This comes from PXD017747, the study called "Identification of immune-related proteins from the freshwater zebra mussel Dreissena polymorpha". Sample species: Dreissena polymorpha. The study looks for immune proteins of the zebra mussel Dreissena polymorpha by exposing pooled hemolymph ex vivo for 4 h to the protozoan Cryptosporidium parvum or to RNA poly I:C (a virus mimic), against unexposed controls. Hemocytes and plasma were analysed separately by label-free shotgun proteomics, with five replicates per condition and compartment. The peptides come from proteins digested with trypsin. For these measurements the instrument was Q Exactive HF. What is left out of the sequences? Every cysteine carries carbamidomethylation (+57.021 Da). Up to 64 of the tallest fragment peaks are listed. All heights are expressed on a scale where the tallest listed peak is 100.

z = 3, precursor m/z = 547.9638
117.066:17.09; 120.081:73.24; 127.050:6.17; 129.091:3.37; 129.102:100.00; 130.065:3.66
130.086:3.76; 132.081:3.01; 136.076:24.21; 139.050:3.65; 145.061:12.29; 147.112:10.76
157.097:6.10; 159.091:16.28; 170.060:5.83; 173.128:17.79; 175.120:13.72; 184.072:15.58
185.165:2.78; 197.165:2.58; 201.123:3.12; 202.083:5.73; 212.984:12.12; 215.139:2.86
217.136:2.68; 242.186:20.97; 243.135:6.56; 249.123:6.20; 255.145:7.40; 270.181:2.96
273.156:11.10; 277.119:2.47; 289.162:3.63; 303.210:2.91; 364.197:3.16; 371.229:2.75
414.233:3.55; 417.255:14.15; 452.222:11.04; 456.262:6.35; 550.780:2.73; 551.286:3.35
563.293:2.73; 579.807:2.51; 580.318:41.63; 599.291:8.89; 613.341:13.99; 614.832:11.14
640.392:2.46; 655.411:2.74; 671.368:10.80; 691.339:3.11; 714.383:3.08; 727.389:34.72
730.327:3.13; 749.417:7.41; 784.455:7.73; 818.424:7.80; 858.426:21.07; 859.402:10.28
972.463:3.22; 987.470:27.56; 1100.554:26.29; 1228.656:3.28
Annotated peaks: 117.066 [a2], 120.081 [Imm-F], 127.050 [b2-18], 129.102 [y1-18], 130.086 [y1-17], 136.076 [Imm-Y], 145.061 [b2], 147.112 [y1], 157.097 [internal-GV], 184.072 [b3-18], 202.083 [b3], 215.139 [internal-IE-28], 242.186 [internal-LK], 243.135 [internal-IE], 270.181 [internal-GVL], 303.210 [y2], 364.197 [y5^2], 371.229 [internal-KIE], 414.233 [b5], 417.255 [y3], 550.780 [y8^2], 551.286 [y8^2 isotope], 563.293 [y4-17], 580.318 [y4], 614.832 [y9^2], 655.411 [b7], 671.368 [y10^2], 727.389 [y5], 749.417 [y12^2], 784.455 [b8], 858.426 [y6], 987.470 [y7], 1100.554 [y8], 1228.656 [y9]
Interpretation: GSGVLKIEMFYNRK (0.99)
Mods: none | Monoisotopic mass: 1640.8708 Da